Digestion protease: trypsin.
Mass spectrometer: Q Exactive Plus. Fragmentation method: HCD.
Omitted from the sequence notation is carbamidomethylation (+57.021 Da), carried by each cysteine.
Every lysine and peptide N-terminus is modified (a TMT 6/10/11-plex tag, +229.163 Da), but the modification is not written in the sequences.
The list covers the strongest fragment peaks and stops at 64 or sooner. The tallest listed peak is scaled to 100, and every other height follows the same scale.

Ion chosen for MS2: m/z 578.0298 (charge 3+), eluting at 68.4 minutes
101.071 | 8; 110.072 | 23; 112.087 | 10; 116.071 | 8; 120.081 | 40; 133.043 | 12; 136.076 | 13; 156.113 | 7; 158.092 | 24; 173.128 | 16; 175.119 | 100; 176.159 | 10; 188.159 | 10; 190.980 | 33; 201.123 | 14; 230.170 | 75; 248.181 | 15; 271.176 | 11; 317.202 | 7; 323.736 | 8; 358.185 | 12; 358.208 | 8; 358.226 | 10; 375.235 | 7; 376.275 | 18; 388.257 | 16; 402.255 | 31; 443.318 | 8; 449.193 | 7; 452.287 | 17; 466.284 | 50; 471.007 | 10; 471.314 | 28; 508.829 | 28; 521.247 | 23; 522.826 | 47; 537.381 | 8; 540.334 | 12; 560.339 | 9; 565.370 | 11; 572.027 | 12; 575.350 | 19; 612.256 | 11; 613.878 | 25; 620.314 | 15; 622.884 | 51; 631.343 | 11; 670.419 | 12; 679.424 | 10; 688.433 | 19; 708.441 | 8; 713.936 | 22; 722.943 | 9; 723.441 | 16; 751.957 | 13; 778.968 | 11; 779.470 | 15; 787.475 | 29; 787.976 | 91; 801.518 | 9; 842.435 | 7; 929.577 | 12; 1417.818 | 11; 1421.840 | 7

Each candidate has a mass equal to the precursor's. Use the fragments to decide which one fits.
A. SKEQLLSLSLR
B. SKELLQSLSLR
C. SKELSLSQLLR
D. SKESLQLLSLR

A, i.e. SKEQLLSLSLR. Number of matched b and y ions: 14 for A, 11 for B, 7 for C and 10 for D.

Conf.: 99%
Labelled peaks:
101.071 → Imm-Q
112.087 → Imm-R-NH3
158.092 → y1-NH3
173.128 → internal LS-CO
175.119 → y1
201.123 → internal LS
230.170 → cleaved tag
271.176 → y2-NH3
317.202 → b1
358.208 → y3-NH3
375.235 → y3
402.255 → b3++
466.284 → b4++
522.826 → b5++
572.027 → prec-H2O+++
575.350 → y5
613.878 → b7-H2O++
622.884 → b7++
670.419 → y6-H2O
679.424 → b8++
688.433 → y6
708.441 → y10++
713.936 → b9-H2O++
722.943 → b9++
723.441 → b9++ 13C
801.518 → y7
929.577 → y8